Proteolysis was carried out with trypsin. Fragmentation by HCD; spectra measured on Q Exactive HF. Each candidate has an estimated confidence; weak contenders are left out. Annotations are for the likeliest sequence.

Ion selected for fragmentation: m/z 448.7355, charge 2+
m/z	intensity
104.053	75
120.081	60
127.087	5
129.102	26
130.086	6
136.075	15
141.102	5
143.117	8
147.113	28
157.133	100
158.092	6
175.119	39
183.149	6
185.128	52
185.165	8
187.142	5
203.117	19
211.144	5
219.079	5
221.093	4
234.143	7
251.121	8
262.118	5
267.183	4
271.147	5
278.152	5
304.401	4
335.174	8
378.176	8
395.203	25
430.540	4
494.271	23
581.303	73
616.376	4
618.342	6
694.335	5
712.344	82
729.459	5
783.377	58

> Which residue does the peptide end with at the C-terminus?
Arginine, R.

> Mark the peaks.
y1 at 175.119, y3 at 395.203, y4 at 494.271, y5 at 581.303, y6 at 712.344, y7 at 783.377, b2 at 185.128, y1-NH3 at 158.092, y3-NH3 at 378.176, y6-H2O at 694.335, a2 at 157.133, int. MS at 219.079, int. GY at 221.093, imm. M at 104.053, imm. Y at 136.075

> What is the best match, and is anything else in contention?
LAMSVGYR, probability 99%

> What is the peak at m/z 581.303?
m/z 581.303 is due to y5, that is, the last 5 residues (SVGYR), charge 1+.

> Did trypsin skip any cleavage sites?
Zero missed sites.

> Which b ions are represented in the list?
b2.

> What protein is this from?
Acetyl-CoA carboxylase (PCOR1329_LOCUS72362, A0ABN9X0Q4, Prorocentrum cordatum), residues 305 to 312.